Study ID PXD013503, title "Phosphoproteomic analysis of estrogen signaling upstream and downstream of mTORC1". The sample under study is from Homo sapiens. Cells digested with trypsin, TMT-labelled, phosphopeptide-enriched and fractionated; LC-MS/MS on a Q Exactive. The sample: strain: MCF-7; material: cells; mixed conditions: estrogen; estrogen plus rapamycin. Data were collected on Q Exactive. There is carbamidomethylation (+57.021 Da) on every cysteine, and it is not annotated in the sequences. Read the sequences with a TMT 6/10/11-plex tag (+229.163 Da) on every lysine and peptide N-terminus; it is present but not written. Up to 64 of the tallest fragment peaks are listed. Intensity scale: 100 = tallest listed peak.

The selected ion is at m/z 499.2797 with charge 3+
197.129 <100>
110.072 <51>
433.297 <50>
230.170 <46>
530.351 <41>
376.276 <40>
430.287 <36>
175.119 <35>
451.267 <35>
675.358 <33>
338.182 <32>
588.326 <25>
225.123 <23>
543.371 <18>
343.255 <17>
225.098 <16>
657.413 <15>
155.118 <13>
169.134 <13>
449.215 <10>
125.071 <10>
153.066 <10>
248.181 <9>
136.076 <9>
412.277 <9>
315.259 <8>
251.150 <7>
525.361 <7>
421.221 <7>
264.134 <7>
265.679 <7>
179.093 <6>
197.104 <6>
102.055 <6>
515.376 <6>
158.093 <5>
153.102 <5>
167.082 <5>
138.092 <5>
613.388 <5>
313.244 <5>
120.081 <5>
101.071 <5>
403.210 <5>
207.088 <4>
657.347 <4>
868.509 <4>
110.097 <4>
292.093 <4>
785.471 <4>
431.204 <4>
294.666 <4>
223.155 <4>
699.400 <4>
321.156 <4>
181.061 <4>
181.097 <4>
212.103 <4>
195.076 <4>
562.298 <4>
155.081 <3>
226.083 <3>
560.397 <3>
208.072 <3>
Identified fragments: imm H = 110.07, imm Y = 136.08, y1-NH3 = 158.09, y1 = 175.12, cleaved tag = 230.17, y4^2 = 294.67, y2-NH3 = 321.16, y2 = 338.18, y3 = 451.27, y4 = 588.33, y5-H2O = 657.35, y5 = 675.36
ID: YIIMASHLYR
Posterior probability: 99%
Modified residues: only the fixed ones
Precursor error: -3.2 ppm
Bonds covered: 5 of 9
Measured neutral mass: 1494.817 Da